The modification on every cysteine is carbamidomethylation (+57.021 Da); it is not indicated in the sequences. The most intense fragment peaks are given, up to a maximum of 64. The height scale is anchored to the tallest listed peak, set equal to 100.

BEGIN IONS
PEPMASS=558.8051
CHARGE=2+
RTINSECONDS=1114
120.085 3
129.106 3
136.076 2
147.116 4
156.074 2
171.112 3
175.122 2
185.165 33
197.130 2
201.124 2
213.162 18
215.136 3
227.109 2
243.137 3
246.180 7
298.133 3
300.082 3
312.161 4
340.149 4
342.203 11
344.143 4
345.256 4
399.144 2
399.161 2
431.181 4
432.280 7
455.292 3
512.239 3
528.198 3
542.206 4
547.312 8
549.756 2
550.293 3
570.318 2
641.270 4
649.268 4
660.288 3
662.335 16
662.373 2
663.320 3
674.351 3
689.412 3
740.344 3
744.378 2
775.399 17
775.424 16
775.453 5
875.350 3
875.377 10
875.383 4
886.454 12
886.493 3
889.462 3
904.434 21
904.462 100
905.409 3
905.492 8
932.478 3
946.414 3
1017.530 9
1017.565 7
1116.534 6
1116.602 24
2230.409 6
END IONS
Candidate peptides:
  VIELDDSVVK - 90%
Molecular formula: C49H85N11O18
Precursor mass error: -10.5 ppm
Backbone bonds with an ion: 8 of 9
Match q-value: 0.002
Protein: Protein disulfide-isomerase (TASK_LOCUS1954, A0A0R3VX09)
Observed mass: 1115.596 Da
Peak identities:
a2: 185.165
b2: 213.162
y2: 246.180
b3: 342.203
y3: 345.256
int(LDDS): 431.181
y4: 432.280
b4: 455.292
y5: 547.312
precursor-NH3^2: 550.293
b5: 570.318
y6: 662.335
y7: 775.424
y8-H2O: 886.454
y8: 904.462
y9: 1017.530

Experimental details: Sample from Taenia hydatigena. The study compares the proteomes of two parts of the larval cyst (Cysticercus tenuicollis) of the canine tapeworm Taenia hydatigena: the scolex (CS) and the cyst without the scolex (CWS). The cysts were collected from the mesentery of slaughtered sheep and profiled by label-free LC-MS/MS, with selected proteins validated by Western blotting. Cyst parts ground in liquid nitrogen with protease inhibitors, centrifuged, filtered; SDS-PAGE, gel bands in-gel digested; nanoLC-MS/MS on LTQ Orbitrap Velos, DDA top 8, HCD; Mascot search against Taenia solium database, iBAQ label-free quantification. Enzyme: trypsin.